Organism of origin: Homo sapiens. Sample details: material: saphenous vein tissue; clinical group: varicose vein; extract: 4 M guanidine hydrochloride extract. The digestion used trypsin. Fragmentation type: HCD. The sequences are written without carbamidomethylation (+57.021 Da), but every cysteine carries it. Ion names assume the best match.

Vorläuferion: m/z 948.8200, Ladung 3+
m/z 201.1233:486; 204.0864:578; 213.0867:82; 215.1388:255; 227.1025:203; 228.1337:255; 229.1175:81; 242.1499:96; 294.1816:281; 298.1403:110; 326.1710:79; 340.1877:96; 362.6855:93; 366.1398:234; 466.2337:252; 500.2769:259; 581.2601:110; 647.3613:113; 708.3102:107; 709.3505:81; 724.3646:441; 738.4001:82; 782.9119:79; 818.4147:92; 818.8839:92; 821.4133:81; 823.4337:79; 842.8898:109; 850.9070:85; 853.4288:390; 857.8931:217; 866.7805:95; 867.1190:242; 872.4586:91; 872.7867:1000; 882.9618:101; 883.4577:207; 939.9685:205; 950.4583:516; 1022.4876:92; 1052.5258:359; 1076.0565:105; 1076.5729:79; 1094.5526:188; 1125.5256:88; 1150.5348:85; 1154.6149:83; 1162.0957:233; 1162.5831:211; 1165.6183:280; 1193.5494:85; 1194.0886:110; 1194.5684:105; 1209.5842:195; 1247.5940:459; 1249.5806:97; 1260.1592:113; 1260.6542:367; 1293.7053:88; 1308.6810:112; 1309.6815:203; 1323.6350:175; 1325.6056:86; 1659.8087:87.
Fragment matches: 294.1816 [y2 +FK] | 466.2337 [y4 +GD] | 581.2601 [y5 +D] | 709.3505 [y6 +K] | 1052.5258 [y9 +TEI] | 1165.6183 [y10 +I] | 1293.7053 [y11 +K] | 647.3613 [y11^2] | 939.9685 [y16^2] | 1260.1592 [y22^2] | 1308.6810 [y23^2 +P] | 872.7867 [y23^3] | 229.1175 [b2 +DL] | 326.1710 [b3 +P] | 853.4288 [b8] | 201.1233 [a2]
Putative IDs:
1. DLPPDTTLLDLQNN(deam)KITEIKDGDFK (tentative)
2. DLPPDTTLLDLQN(deam)NKITEIKDGDFK (doubtful)
3. DLPPDTTLLDLQ(deam)NNKITEIKDGDFK (doubtful)
Organism: Homo sapiens